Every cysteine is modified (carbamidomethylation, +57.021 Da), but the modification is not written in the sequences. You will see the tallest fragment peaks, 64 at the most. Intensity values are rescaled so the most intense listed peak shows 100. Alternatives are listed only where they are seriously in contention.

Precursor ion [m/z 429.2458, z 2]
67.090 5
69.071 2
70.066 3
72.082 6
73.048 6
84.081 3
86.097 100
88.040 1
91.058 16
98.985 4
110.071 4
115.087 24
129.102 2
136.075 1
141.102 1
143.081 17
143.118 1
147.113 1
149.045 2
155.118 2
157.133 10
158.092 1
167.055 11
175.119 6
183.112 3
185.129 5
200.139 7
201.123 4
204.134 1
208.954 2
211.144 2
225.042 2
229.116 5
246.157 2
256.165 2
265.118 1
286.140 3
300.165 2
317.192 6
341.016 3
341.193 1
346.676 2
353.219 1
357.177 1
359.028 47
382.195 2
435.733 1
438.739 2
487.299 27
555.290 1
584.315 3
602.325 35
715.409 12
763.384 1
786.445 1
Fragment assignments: 175.119: y(1) +R; 246.157: y(2) +A; 317.192: y(3) +A; 487.299: y(5) +GL; 602.325: y(6) +D; 715.409: y(7) +I; 786.445: y(8) +A; 143.081: b(2) +AA; 256.165: b(3) +I; 158.092: y(1)-NH3; 300.165: y(3)-NH3; 584.315: y(6)-H2O; 115.087: a(2); 157.133: internal AI-CO; 185.129: internal AI; 201.123: internal ID-CO; 229.116: internal ID; 286.140: internal IDG; 357.177: internal AIDG; 86.097: Imm-L/I; 88.040: Imm-D
Sequences that fit:
- AAIDGLAAR (prob. 0.99)
Chemical formula: C36H64N12O12 | Precursor error: +0.4 ppm | Share of listed intensity explained: 64% | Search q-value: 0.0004 | Species: Caulobacter vibrioides | Neutral mass: 856.477 Da | Stretches of unproven order: G5-L6

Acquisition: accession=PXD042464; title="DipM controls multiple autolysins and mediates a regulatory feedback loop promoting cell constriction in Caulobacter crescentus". The sample is from Caulobacter vibrioides. Sample conditions: strain: NA1000 derivative; material: cells; extract: anti-FLAG co-immunoprecipitation after formaldehyde crosslinking. Cleaved with trypsin. Instrument used: Q Exactive Plus. Fragmentation used: HCD.